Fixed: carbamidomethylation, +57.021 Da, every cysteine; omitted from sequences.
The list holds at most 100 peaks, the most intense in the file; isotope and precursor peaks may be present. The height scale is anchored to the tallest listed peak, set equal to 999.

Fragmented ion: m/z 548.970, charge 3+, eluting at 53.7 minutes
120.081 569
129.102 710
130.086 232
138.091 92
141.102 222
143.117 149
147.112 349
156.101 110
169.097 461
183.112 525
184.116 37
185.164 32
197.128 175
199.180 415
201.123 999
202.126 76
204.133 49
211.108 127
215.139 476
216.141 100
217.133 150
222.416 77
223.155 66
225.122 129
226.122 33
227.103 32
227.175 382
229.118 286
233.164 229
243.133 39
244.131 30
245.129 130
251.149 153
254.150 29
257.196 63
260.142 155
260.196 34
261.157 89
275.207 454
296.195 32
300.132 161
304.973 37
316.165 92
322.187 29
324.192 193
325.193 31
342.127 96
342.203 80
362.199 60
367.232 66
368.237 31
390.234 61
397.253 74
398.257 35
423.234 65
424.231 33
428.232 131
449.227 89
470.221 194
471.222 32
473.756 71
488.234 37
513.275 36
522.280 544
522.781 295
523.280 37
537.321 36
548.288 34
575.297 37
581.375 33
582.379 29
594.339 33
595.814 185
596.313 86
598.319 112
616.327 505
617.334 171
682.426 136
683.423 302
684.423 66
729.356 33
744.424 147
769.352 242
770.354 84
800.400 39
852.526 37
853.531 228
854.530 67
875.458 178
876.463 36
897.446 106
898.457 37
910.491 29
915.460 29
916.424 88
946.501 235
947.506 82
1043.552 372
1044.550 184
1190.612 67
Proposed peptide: EVLLFPAMKPEDKK
Assignment confidence: 0.99
Other contenders: none
Share of listed intensity explained: 68%
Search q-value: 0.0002
Protein: Lysine--tRNA ligase (Kars1, Q99MN1)
Protein positions: 564-577
Measured neutral mass: 1643.888 Da
Explained peaks: 147.112 y1 | 275.207 y2 | 390.234 y3 | 260.142 y4^2 | 616.327 y5 | 744.424 y6 | 875.458 y7 | 946.501 y8 | 473.756 y8^2 | 1043.552 y9 | 522.280 y9^2 | 1190.612 y10 | 595.814 y10^2 | 229.118 b2 | 342.203 b3 | 129.102 y1-18 | 130.086 y1-17 | 257.196 y2-18 | 598.319 y5-18 | 513.275 y9-18^2 | 211.108 b2-18 | 324.192 b3-18 | 201.123 a2 | 141.102 internal-PA-28 | 169.097 internal-PA | 199.180 internal-LL-28 | 217.133 internal-FP-28 | 227.103 internal-PE | 227.175 internal-LL | 233.164 internal-LF-28 | 245.129 internal-FP | 261.157 internal-LF | 316.165 internal-FPA | 342.127 internal-PED | 428.232 internal-PAMK | 470.221 internal-KPED | 120.081 imm F | 202.126 a2 isotope | 325.193 b3-18 isotope | 471.222 internal-KPED isotope | 522.781 y9^2 isotope | 523.280 y9^2 2nd isotope | 596.313 y10^2 isotope | 617.334 y5 isotope | 876.463 y7 isotope | 947.506 y8 isotope | 1044.550 y9 isotope
Likely also present: ELGITALHIK, 2+, precursor 547.83. Ions: 243.133 b2 | 260.196 y2 | 397.253 y3 | 581.375 y5 | 682.426 y6 | 852.526 y8

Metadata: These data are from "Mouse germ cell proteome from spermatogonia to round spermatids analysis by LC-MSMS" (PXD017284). The sample analysed here came from Mus musculus. Experimental condition: material: male germ cells; fraction: fraction 4. The peptides result from digestion with trypsin. Spectra from Q Exactive HF, fragmentation method HCD.